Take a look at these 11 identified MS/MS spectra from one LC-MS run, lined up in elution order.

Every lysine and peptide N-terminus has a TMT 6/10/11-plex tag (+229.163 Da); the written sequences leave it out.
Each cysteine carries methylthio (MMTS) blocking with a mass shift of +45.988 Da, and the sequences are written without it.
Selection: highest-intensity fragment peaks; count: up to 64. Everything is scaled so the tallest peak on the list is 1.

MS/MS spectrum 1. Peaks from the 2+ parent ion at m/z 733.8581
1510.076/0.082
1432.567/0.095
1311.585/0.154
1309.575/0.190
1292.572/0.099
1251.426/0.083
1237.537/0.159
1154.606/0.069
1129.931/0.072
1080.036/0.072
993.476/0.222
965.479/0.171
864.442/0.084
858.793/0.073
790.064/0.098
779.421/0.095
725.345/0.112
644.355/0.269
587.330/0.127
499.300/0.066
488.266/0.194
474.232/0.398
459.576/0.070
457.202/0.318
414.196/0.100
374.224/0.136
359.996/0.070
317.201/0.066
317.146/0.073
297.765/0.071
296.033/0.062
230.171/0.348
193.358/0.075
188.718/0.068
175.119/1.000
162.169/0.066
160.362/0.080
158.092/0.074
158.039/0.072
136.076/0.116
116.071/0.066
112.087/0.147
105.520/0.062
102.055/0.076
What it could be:
  SGNVGYGEPSDR (99%)
Mass error: +1.1 ppm | Explained intensity: 61% | Protein's organism: Oryctolagus cuniculus
Annotated peaks: 102.055 immonium E, 112.087 immonium R-NH3, 136.076 immonium Y, 158.092 y1-NH3, 175.119 y1, 230.171 whole tag, 317.201 b1, 374.224 b2, 457.202 y4-NH3, 474.232 y4, 488.266 b3, 587.330 b4, 644.355 b5, 725.345 p-NH3++, 864.442 b7, 993.476 b8, 1292.572 b11

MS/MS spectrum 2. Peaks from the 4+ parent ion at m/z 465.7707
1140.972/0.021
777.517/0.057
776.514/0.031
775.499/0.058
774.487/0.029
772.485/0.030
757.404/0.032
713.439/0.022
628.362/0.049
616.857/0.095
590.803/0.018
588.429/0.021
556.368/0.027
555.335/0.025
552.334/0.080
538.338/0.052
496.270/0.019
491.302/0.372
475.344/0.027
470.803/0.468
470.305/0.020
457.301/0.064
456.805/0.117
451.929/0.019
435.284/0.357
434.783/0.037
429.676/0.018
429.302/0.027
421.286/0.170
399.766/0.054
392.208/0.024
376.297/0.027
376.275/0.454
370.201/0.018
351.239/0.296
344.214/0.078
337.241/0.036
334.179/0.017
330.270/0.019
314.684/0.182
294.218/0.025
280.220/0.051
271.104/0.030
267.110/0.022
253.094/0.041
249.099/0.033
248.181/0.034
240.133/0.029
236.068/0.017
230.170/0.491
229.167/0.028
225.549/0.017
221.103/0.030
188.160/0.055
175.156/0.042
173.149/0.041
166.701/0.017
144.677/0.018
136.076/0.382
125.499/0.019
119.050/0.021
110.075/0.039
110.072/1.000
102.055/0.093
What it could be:
  KNPAAYEHDK (99%)
Mass error: +1.5 ppm | Explained intensity: 74% | Protein's organism: Oryctolagus cuniculus
Annotated peaks: 102.055 immonium E, 110.072 immonium H, 136.076 immonium Y, 230.170 whole tag, 240.133 int PAA, 249.099 int EH-H2O, 253.094 int HD, 267.110 int EH, 294.218 b1++, 314.684 y3++, 351.239 b2++, 370.201 y4-H2O++, 376.275 y1, 399.766 b3++, 435.284 b4++, 470.803 b5++, 491.302 y2, 552.334 b6++, 616.857 b7++, 628.362 y3, 757.404 y4

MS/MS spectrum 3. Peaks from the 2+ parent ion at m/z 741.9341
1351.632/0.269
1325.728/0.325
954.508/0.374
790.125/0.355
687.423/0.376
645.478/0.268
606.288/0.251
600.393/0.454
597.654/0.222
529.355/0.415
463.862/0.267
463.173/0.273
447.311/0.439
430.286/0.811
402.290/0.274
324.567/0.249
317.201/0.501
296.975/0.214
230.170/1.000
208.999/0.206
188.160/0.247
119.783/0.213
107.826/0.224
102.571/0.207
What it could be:
  SLVASYGEAK (99%)
Mass error: +2.8 ppm | Explained intensity: 55% | Protein's organism: Oryctolagus cuniculus
Annotated peaks: 230.170 whole tag, 317.201 b1, 402.290 a2, 430.286 b2, 447.311 y2, 529.355 b3, 600.393 b4, 687.423 b5, 954.508 y7

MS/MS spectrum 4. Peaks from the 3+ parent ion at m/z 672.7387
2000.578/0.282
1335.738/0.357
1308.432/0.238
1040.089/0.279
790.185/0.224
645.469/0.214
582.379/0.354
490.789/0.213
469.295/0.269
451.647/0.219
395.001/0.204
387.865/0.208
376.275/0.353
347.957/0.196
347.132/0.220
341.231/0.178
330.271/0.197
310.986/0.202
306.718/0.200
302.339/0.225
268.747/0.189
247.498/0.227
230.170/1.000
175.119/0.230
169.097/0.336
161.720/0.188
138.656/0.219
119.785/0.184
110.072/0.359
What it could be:
  APALVNAAVTYSKPR (90%)
Mass error: +0.5 ppm | Explained intensity: 31% | Protein's organism: Oryctolagus cuniculus
Annotated peaks: 175.119 y1, 230.170 whole tag, 469.295 b3, 490.789 y6++, 582.379 b4, 1335.738 y10

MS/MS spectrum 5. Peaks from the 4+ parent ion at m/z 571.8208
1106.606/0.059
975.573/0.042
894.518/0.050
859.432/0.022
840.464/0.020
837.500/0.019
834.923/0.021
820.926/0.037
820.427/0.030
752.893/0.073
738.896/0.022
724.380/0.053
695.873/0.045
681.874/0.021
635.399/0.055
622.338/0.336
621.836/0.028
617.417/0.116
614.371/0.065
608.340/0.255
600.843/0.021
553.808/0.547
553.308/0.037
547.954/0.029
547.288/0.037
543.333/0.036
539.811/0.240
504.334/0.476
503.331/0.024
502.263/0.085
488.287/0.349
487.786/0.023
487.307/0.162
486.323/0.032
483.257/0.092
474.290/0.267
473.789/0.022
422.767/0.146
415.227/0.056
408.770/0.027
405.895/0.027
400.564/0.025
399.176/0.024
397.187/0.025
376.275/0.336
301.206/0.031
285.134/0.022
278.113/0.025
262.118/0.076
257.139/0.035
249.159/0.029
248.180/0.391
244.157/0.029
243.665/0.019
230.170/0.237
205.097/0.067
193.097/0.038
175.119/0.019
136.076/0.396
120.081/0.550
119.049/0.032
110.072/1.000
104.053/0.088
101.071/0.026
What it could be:
  MIREYRQMVETELK (90%)
Mass error: +2.5 ppm | Explained intensity: 21% | Protein's organism: Oryctolagus cuniculus
Annotated peaks: 101.071 immonium Q, 104.053 immonium M, 136.076 immonium Y, 230.170 whole tag, 376.275 y1, 474.290 b2, 539.811 b6++, 681.874 y9++

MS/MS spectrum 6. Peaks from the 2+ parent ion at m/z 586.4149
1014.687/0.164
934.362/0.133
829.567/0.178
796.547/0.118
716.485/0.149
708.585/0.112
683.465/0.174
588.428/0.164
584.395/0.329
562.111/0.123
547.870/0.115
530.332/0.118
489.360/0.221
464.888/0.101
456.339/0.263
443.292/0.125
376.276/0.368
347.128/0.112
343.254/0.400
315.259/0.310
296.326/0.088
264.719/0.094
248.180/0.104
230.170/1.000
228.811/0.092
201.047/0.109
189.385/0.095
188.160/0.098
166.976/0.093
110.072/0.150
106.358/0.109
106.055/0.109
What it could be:
  IIGAVLK (95%)
Mass error: +4.0 ppm | Explained intensity: 62% | Protein's organism: Oryctolagus cuniculus
Annotated peaks: 230.170 whole tag, 315.259 a1, 343.254 b1, 376.276 y1, 456.339 b2, 489.360 y2, 584.395 b4, 588.428 y3, 683.465 b5, 716.485 y5, 796.547 b6, 829.567 y6

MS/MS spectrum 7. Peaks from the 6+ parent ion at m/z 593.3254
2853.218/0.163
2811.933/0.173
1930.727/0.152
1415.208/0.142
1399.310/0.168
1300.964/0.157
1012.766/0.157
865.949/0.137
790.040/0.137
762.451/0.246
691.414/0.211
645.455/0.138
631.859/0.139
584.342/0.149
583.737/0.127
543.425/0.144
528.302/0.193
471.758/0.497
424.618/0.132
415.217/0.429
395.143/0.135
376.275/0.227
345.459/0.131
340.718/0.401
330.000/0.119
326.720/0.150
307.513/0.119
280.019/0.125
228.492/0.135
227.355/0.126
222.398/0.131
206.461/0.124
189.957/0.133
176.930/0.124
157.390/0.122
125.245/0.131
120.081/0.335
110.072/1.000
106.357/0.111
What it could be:
  LLSHCLLVTLANHHPSEFTPAVHASLDK (90%)
Mass error: +4.0 ppm | Explained intensity: 46%
Annotated peaks: 110.072 immonium H, 120.081 immonium F, 340.718 b4++, 376.275 y1, 415.217 b5++, 471.758 b6++, 528.302 b7++, 691.414 y4, 762.451 y5

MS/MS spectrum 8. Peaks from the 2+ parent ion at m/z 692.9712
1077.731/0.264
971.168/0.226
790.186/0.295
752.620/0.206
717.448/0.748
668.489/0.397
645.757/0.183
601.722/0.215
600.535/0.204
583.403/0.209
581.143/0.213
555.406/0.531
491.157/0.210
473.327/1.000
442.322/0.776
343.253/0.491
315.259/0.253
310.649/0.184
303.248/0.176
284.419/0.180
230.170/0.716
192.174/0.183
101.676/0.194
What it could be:
  LVILPFPK (98%)
Mass error: +1.4 ppm | Explained intensity: 61% | Protein's organism: Oryctolagus cuniculus
Annotated peaks: 230.170 whole tag, 315.259 a1, 343.253 b1, 442.322 b2, 473.327 y2, 555.406 b3, 668.489 b4, 717.448 y4

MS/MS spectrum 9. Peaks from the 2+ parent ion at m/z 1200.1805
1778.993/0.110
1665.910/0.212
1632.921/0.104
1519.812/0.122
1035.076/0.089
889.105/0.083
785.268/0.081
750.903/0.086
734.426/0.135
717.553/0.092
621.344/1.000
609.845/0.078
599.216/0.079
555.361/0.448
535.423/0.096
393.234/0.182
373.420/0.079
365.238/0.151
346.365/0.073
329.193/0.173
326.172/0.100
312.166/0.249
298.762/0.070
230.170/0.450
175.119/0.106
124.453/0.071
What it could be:
  YLDLPSTVTSVNIPDLLPGR (90%)
Mass error: +6.4 ppm | Explained intensity: 78% | Protein's organism: Oryctolagus cuniculus
Annotated peaks: 175.119 y1, 230.170 whole tag, 312.166 y3-NH3, 326.172 int DLP, 329.193 y3, 365.238 a1, 393.234 b1, 555.361 y5, 621.344 b3, 734.426 b4, 1519.812 b12, 1632.921 b13, 1665.910 y16, 1778.993 y17

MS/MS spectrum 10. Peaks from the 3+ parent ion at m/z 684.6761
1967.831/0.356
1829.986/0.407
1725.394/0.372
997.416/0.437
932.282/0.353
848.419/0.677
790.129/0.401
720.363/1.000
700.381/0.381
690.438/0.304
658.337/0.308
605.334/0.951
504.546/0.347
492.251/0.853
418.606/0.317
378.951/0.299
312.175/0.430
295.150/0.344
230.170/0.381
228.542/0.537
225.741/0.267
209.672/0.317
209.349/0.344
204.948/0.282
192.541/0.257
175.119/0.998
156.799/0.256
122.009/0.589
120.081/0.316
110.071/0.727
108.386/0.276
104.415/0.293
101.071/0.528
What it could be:
  MMLDQCLELQLFHR (99%)
Mass error: +1.8 ppm | Explained intensity: 51% | Protein's organism: Oryctolagus cuniculus
Annotated peaks: 101.071 immonium Q, 110.071 immonium H, 120.081 immonium F, 175.119 y1, 230.170 whole tag, 295.150 y2-NH3, 312.175 y2, 492.251 b2, 605.334 b3, 720.363 b4, 848.419 b5, 997.416 b6

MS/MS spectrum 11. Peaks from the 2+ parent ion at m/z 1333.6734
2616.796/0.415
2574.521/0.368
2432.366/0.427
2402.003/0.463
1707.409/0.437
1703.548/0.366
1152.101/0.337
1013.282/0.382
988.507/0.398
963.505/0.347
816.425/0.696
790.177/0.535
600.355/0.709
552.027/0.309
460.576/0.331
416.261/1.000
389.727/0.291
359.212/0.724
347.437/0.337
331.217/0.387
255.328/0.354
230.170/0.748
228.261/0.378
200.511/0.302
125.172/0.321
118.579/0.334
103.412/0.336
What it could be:
  ELQSEFIEVMNEIWASDQIR (90%)
Mass error: +2.3 ppm | Explained intensity: 42% | Protein's organism: Oryctolagus cuniculus
Annotated peaks: 230.170 whole tag, 331.217 a1, 359.212 b1, 416.261 y3, 600.355 b3, 816.425 b5, 963.505 b6, 988.507 y8

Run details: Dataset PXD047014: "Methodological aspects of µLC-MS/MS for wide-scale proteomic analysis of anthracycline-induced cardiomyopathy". The sample was prepared from Oryctolagus cuniculus. Recorded for this sample: strain: New Zealand White; material: left ventricular myocardium; tmt channels: daunorubicin-treated and saline control, 3 animals each. The protease here was trypsin. Peptides were fragmented with HCD and the spectra were recorded on Q Exactive.